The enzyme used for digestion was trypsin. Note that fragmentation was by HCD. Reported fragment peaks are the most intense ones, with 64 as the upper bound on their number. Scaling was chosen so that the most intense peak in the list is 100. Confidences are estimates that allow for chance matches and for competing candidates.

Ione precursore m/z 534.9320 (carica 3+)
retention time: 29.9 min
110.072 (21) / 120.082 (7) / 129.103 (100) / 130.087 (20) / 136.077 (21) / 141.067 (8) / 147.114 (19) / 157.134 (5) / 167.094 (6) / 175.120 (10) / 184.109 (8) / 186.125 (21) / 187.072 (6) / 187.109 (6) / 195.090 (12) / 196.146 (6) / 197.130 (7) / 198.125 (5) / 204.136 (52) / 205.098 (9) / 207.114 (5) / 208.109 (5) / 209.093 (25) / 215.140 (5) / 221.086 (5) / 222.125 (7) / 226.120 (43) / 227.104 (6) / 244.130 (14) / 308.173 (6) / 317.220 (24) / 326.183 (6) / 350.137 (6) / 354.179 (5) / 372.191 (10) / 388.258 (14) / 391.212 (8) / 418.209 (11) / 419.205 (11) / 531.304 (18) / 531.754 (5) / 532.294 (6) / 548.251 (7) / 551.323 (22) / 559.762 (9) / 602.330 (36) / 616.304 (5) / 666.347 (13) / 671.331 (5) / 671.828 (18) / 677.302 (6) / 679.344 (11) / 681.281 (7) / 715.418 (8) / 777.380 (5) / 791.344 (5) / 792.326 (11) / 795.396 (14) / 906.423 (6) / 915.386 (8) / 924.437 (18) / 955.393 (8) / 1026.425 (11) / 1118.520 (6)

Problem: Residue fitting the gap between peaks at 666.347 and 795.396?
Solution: Subtraction gives 129.049, which matches the residue mass of glutamate (E) (129.043).

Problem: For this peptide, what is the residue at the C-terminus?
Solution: Lysine [K].

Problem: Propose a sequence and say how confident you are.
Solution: N[Deamidated]KQLGHEEDYALGK (firm)

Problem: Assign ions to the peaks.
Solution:
110.072,imm H
129.103,y1-18
130.087,y1-17
136.077,imm Y
147.114,y1
167.094,GH-28 internal
186.125,y2-18
187.109,y2-17
195.090,GH internal
204.136,y2
226.120,b2-18
227.104,b2-17
244.130,b2
308.173,LGH internal
317.220,y3
350.137,DYA internal
354.179,b3-18
372.191,b3
388.258,y4
551.323,y5
559.762,y10^2+
616.304,y11^2+
666.347,y6
671.331,y12-18^2+
671.828,y12-17^2+
777.380,y7-18
795.396,y7
906.423,y8-18
924.437,y8
1118.520,y10

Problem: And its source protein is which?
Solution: Beta-adrenergic receptor kinase 1 (GRK2, P25098), residues 544 to 557 (shared; other genes: 1).

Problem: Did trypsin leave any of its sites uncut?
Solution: Cleavage was missed after K2, for a total of 1.

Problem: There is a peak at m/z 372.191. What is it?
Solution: m/z 372.191, ion b3, the first 3 residues (NKQ), charge 1+.

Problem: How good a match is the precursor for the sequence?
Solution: The expected m/z is 534.9301, making the error +3.5 ppm.